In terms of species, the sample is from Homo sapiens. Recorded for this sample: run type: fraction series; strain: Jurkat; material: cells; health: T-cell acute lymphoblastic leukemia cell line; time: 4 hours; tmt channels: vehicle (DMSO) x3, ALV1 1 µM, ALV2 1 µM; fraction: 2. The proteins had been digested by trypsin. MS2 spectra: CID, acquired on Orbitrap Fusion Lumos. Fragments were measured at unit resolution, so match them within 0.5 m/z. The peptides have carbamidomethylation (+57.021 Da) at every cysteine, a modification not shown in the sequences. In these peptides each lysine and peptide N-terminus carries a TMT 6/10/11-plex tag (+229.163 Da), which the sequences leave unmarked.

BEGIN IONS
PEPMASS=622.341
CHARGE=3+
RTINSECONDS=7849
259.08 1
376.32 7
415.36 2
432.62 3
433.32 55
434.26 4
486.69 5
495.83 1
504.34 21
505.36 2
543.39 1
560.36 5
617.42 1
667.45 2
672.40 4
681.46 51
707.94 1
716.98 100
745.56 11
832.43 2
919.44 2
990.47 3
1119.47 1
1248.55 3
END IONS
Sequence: SLLECSAEEIAGK
Confidence: 99%
Elemental formula: C74[13C]8H139N17[15N]2O27S; Protein: E3 ubiquitin-protein ligase UBR2 (UBR2, Q8IWV8); Precursor neutral mass: 1864.001 Da
Interpreted peaks: y1 376.32 | y2-H2O 415.36 | y2 433.32 | y2 isotope 434.26 | b7-H2O++ 486.69 | y3 504.34 | y3 isotope 505.36 | b3 543.39 | b8++ 560.36 | y4 617.42 | b4 672.40 | b10++ 681.46 | b11++ 716.98 | b12++ 745.56 | b5 832.43 | b6 919.44 | b7 990.47 | b8 1119.47 | b9 1248.55